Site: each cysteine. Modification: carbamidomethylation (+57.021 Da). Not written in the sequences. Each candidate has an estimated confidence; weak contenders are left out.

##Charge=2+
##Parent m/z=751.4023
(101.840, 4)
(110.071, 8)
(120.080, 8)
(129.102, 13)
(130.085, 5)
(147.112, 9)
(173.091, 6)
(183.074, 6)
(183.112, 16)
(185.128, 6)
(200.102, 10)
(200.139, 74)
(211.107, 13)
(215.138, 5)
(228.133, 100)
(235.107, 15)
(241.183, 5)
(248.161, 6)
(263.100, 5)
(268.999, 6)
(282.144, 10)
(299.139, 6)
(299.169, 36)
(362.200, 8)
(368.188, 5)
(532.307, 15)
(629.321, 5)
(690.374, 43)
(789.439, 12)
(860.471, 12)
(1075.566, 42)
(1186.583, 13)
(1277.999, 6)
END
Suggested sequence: NLAQGGTAVGTGLNTK, 0.99
Mods: none; Molecular formula: C62H108N20O23; Theoretical neutral mass: 1500.7896 Da; Source protein: fumarate hydratase (DASC09_045710, A0AAV5QRM5)
Fragment matches: 147.112 (y1) | 248.161 (y2) | 362.200 (y3) | 532.307 (y5) | 690.374 (y7) | 789.439 (y8) | 860.471 (y9) | 1075.566 (y12) | 228.133 (b2) | 299.169 (b3) | 129.102 (y1-H2O) | 130.085 (y1-NH3) | 1186.583 (y13-NH3) | 629.321 (y14-NH3++) | 211.107 (b2-NH3) | 282.144 (b3-NH3) | 200.139 (a2) | 173.091 (internal TA) | 185.128 (internal LA) | 200.102 (internal AQ)

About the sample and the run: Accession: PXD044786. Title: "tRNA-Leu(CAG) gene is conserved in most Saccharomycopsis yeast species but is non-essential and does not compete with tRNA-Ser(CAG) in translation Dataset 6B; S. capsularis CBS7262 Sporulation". Organism of origin: Saccharomycopsis capsularis. Conditions of this sample: strain: CBS7262; material: cells; treatment: sporulation conditions; medium: YM agar; time: 24 days at 25°C. enzyme=trypsin. The instrument was Q Exactive. Note that fragments of known charge are reported as if singly charged.